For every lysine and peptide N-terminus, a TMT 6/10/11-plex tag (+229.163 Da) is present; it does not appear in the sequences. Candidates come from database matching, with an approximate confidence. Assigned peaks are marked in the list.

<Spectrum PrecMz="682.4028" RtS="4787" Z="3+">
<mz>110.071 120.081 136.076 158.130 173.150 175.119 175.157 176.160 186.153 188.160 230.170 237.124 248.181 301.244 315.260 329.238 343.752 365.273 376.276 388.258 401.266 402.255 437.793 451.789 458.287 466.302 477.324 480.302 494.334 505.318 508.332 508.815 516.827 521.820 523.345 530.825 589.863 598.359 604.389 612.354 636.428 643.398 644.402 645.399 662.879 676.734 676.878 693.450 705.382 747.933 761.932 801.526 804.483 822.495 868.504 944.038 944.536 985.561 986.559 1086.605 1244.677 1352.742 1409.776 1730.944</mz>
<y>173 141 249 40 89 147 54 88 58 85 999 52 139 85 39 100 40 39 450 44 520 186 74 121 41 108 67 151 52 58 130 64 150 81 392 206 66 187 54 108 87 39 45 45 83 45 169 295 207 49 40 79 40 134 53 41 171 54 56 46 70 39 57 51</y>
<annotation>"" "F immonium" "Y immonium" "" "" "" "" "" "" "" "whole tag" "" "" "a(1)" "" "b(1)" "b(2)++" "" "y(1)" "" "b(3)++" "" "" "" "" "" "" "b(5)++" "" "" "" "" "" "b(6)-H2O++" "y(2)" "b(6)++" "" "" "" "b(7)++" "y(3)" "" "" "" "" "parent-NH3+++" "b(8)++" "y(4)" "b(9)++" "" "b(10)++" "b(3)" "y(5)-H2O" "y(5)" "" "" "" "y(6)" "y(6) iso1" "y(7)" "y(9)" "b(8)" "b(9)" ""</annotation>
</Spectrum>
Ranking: {"VKN(deam)GTTYEGIFK": "99%"}
Modified residues: deamidation on N3
Calculated mass: 2044.1813 Da
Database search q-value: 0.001
Source protein: Ataxin-2-like protein (ATXN2L, Q8WWM7)
Position in protein: 139-150
Organism: Homo sapiens
Observed mass: 2044.187 Da
Order not fixed by the main ion series: G4-T5

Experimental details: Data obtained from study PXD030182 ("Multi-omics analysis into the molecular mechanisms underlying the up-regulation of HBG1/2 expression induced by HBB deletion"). This one is from Homo sapiens. Sample details: strain: HUDEP2; material: cells; mixed conditions: wild type and HBB knockout. For digestion, trypsin was used. Instrument: LTQ Orbitrap, HCD.